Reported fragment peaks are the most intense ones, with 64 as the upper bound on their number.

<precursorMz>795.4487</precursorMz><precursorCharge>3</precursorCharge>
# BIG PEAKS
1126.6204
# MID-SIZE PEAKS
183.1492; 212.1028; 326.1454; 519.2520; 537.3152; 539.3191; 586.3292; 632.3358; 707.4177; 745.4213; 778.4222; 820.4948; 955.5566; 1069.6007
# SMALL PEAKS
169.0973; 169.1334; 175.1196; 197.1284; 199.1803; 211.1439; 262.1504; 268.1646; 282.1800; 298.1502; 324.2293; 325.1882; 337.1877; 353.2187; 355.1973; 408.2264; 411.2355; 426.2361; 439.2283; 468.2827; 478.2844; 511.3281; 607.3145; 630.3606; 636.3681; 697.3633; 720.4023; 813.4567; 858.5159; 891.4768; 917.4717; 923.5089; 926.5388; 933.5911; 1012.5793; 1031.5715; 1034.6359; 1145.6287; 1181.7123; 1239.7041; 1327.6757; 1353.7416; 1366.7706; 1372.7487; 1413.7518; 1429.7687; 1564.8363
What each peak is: 1126.6204 (y12) | 820.4948 (b9) | 632.3358 (y6) | 519.2520 (y5) | 539.3191 (b6) | 745.4213 (y7) | 955.5566 (y9) | 326.1454 (internal PNN) | 1069.6007 (y11) | 183.1492 (internal LP-CO) | 212.1028 (internal PN) | 468.2827 (internal PVSAL) | 262.1504 (y2) | 211.1439 (internal LP) | 1012.5793 (y10) | 1145.6287 (b12) | 426.2361 (b5) | 355.1973 (b4) | 169.0973 (b2) | 175.1196 (y1) | 282.1800 (internal ALP) | 439.2283 (internal PNNL) | 169.1334 (internal PV-CO) | 1239.7041 (y13) | 268.1646 (b3) | 478.2844 (y9++) | 408.2264 (b5-H2O) | 337.1877 (b4-H2O) | 197.1284 (internal PV) | 858.5159 (y8) | 324.2293 (internal LPL) | 923.5089 (y19++) | 325.1882 (internal GGPI) | 636.3681 (b7) | 1031.5715 (b11) | 1429.7687 (b16) | 1564.8363 (y16) | 1353.7416 (y14) | 1372.7487 (b15)
Sequence: APVSALPLAPNNLGGGPIILGAESR (0.99)
Elemental formula: C106H178N30O32; Calculated monoisotopic mass: 2383.3223 Da; Mass error: +0.8 ppm; Explained intensity: 75%; Bond coverage: 19 of 24; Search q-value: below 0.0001; Precursor neutral mass: 2383.324 Da; Order not fixed by the main ion series: A1-P2, L8-A9, P10-N11, G21-E23

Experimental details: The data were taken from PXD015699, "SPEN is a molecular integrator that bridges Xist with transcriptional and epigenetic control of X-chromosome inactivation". Taxon: Mus musculus. Sample details: material: nuclear extract; extract: GFP-trap immunoprecipitate. Enzyme used for proteolysis: trypsin. Data were collected with HCD fragmentation on Q Exactive HF-X.